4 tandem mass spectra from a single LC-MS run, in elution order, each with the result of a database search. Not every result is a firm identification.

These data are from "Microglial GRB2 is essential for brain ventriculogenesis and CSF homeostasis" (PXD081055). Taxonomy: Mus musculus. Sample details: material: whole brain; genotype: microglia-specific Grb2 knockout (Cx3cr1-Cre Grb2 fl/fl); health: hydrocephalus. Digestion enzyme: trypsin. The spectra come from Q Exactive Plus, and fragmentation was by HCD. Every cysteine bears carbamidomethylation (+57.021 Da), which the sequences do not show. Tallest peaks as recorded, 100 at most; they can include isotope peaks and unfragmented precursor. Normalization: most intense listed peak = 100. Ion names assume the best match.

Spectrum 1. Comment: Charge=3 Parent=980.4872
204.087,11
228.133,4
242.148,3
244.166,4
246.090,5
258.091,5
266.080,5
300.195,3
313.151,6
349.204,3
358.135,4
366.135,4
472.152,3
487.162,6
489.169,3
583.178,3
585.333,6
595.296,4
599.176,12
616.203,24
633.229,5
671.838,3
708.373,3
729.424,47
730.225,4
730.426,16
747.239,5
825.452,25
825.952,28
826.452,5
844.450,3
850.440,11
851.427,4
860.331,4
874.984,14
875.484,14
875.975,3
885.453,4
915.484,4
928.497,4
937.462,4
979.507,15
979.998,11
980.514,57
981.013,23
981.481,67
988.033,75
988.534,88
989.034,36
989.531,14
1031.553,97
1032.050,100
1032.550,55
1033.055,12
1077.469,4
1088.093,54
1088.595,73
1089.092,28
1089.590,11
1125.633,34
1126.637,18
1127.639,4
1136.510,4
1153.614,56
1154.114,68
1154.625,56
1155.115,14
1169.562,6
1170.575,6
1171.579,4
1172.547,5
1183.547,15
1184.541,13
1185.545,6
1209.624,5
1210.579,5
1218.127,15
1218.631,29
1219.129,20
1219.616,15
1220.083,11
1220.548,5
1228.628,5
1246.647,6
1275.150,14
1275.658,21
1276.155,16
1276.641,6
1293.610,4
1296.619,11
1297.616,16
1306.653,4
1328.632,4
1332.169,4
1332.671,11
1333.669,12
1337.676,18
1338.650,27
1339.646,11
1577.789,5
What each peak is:
int MN 246.090
b3-H2O 258.091
int NNE 358.135
b5-NH3 487.162
b6-NH3 616.203
b6 633.229
y7 729.424
y7 isotope 730.426
b7-NH3 747.239
y16^2+ 825.452
y16^2+ isotope 825.952
y16^2+ 2nd isotope 826.452
y8 844.450
b8-NH3 860.331
y17^2+ 874.984
y17^2+ isotope 875.484
y9 915.484
y19^2+ 988.033
y19^2+ isotope 988.534
y19^2+ 2nd isotope 989.034
y19^2+ 3rd isotope 989.531
y20^2+ 1031.553
y20^2+ isotope 1032.050
y20^2+ 2nd isotope 1032.550
y20^2+ 3rd isotope 1033.055
y21^2+ 1088.093
y21^2+ isotope 1088.595
y21^2+ 2nd isotope 1089.092
y21^2+ 3rd isotope 1089.590
y11 1125.633
y11 isotope 1126.637
y11 2nd isotope 1127.639
y22^2+ 1153.614
y22^2+ isotope 1154.114
y22^2+ 2nd isotope 1154.625
b23^2+ 1183.547
y23-NH3^2+ 1209.624
y23^2+ 1218.127
y23^2+ isotope 1218.631
y23^2+ 2nd isotope 1219.129
y24^2+ 1275.150
y24^2+ isotope 1275.658
y24^2+ 2nd isotope 1276.155
b25^2+ 1297.616
y25^2+ 1332.169
y25^2+ isotope 1332.671
Peptide candidates:
1. GSMNNEMLSPEVGPVRDPLADGVEVLGR picked at isotope +1 [99%]
Explained intensity: 72%
Order not shown by the fragments: G1-M3, P10-E11, G13-D17, P18-L19, G22-V23, E24-V25, L26-R28

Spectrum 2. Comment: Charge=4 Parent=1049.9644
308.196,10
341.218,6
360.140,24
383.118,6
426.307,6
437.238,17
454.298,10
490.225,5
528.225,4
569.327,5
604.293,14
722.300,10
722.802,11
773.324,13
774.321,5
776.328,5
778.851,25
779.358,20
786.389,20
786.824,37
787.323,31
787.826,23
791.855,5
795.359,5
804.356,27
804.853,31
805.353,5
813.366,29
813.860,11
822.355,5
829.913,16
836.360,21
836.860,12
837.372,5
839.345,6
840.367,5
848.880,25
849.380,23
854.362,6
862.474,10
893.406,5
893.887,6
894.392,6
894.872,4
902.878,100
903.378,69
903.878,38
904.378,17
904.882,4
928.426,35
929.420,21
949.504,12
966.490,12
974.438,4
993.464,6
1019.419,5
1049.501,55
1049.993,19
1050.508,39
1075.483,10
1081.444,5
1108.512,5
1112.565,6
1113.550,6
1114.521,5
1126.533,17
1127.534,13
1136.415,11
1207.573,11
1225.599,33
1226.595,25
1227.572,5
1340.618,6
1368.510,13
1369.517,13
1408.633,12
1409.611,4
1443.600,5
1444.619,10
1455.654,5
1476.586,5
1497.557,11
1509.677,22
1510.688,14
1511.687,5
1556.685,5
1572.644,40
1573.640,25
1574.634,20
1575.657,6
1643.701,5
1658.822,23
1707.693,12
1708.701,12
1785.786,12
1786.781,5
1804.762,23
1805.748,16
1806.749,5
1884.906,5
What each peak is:
int PPL 308.196
b4 341.218
int TEE 360.140
a5 426.307
int PPLE 437.238
b5 454.298
int PTVDD 528.225
b6 569.327
y15^2+ 854.362
y16-H2O^2+ 893.887
y16-H2O^2+ isotope 894.392
y16^2+ 902.878
y16^2+ isotope 903.378
y16^2+ 2nd isotope 903.878
y16^2+ 3rd isotope 904.378
b9 928.426
y9 1081.444
b11-H2O 1108.512
b11 1126.533
b11 isotope 1127.534
b12-H2O 1207.573
b12 1225.599
b12 isotope 1226.595
b13 1340.618
y12 1368.510
y12 isotope 1369.517
b14 1455.654
y27-H2O^2+ 1476.586
y13 1497.557
b15 1556.685
b16 1643.701
y15 1707.693
y15 isotope 1708.701
b18 1785.786
b18 isotope 1786.781
y16 1804.762
b19 1884.906
Peptide candidates:
1. LGLGIDEDDPTVDDTSAAVTEEM[+15.9949]PPLEGDDDTSRMEEVD picked at isotope +2 [90%]
Explained intensity: 40%
Order not shown by the fragments: L1-G4, E7-D9, P10-T11, T20-M23, P25-L26, G28-D30, D31-D39

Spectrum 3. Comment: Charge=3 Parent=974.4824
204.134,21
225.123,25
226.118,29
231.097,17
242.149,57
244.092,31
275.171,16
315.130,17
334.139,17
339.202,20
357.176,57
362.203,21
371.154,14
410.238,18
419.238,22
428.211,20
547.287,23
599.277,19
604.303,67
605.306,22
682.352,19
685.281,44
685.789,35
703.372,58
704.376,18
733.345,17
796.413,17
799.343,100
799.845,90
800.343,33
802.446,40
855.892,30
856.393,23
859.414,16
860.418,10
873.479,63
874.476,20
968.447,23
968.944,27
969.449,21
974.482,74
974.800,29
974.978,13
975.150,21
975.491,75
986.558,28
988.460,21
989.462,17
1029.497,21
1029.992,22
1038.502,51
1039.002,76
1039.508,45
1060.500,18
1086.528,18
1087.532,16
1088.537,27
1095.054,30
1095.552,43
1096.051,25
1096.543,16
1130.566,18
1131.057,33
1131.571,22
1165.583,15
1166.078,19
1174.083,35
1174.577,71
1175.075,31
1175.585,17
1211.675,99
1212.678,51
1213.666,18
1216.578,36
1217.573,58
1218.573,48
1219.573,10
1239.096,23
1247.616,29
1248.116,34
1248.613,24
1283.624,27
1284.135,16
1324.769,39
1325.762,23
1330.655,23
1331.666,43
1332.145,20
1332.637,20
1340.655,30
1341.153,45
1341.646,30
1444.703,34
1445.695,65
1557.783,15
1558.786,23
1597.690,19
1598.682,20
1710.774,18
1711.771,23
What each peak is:
y2 204.134
b2-NH3 225.123
int PQ 226.118
b2 242.149
int QD 244.092
y3 275.171
int QDA 315.130
int DAF 334.139
int LPQ 339.202
b3 357.176
y4 362.203
int PQIA 410.238
b4 428.211
y6 547.287
y7 604.303
y7 isotope 605.306
y8 703.372
y8 isotope 704.376
b7 733.345
y9 802.446
y10 873.479
y10 isotope 874.476
p^3+ 974.482
y11 986.558
y21-H2O^2+ 1029.497
y21-H2O^2+ isotope 1029.992
y21^2+ 1038.502
y21^2+ isotope 1039.002
y21^2+ 2nd isotope 1039.508
y22-NH3^2+ 1086.528
y22^2+ 1095.054
y22^2+ isotope 1095.552
y22^2+ 2nd isotope 1096.051
y22^2+ 3rd isotope 1096.543
y23^2+ 1130.566
y24-NH3^2+ 1165.583
y24-NH3^2+ isotope 1166.078
y24^2+ 1174.083
y24^2+ isotope 1174.577
y24^2+ 2nd isotope 1175.075
y24^2+ 3rd isotope 1175.585
y13 1211.675
y13 isotope 1212.678
b12 1216.578
y25-NH3^2+ 1239.096
y25^2+ 1247.616
y25^2+ isotope 1248.116
y25^2+ 2nd isotope 1248.613
y14 1324.769
y14 isotope 1325.762
y27-H2O^2+ 1331.666
y27-NH3^2+ 1332.145
y27-NH3^2+ isotope 1332.637
y27^2+ 1340.655
y27^2+ isotope 1341.153
y27^2+ 2nd isotope 1341.646
b14 1444.703
b15 1597.690
b15 isotope 1598.682
b16 1710.774
b16 isotope 1711.771
Peptide candidates:
1. LQDAFSAIGQNADLDLPQIAVVGGQSAGK + a calcium ion in place of two protons (+37.947 Da) (site open) [90%]

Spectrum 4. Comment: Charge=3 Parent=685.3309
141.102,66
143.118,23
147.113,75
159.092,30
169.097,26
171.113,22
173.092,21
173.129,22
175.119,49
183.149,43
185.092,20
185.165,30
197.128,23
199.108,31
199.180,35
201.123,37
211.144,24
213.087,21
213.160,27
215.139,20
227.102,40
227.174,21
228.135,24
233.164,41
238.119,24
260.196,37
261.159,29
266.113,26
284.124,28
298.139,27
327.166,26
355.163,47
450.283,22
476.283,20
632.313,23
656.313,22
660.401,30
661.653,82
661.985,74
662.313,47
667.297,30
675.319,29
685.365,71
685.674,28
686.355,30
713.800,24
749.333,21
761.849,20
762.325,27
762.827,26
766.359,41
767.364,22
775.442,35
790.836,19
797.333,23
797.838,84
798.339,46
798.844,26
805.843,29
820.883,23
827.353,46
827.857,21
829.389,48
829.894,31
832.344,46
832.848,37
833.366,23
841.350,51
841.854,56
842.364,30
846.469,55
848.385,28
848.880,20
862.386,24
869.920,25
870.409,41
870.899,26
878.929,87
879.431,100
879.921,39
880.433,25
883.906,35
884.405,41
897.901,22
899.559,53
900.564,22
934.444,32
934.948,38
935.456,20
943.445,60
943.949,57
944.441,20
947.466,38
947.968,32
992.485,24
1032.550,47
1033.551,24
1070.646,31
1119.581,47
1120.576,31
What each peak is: no ion series assigned
Peptide candidates: no peptide assigned